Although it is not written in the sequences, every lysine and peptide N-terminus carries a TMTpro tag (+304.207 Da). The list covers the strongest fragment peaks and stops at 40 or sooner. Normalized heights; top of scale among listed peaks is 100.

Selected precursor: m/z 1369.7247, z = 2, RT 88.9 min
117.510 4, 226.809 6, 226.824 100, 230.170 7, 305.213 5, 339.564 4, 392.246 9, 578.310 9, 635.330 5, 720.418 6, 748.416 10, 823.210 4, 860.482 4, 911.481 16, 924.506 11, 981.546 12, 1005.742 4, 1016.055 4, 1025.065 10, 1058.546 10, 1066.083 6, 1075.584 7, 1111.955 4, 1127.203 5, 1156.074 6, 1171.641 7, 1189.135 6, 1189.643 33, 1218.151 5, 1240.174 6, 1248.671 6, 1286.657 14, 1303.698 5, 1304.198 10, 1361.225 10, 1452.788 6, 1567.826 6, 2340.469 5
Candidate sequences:
1. SGEGLYFIDKELSTLDTQN (confidence 99%)
PTMs: only the fixed ones | Calculated monoisotopic mass: 2737.4307 Da | Bonds covered: 11 of 18 | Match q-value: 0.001 | Observed mass: 2737.435 Da | Order not fixed by the main ion series: G2-E3, K10-E11, L12-D16, T17-Q18
Peak annotations: 305.213 whole tag, 392.246 b1, 578.310 b3, 635.330 b4, 720.418 a5, 748.416 b5, 911.481 b6, 924.506 b11 2+, 1016.055 b13-NH3 2+, 1058.546 b7, 1066.083 b14-H2O 2+, 1171.641 b8, 1189.135 b16 2+, 1286.657 b9, 1303.698 b18 2+, 1304.198 b18 2+ M+1, 1361.225 parent-NH3 2+, 1452.788 y10, 1567.826 y11

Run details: Digestion enzyme: trypsin. For these measurements the instrument was Orbitrap Fusion Lumos.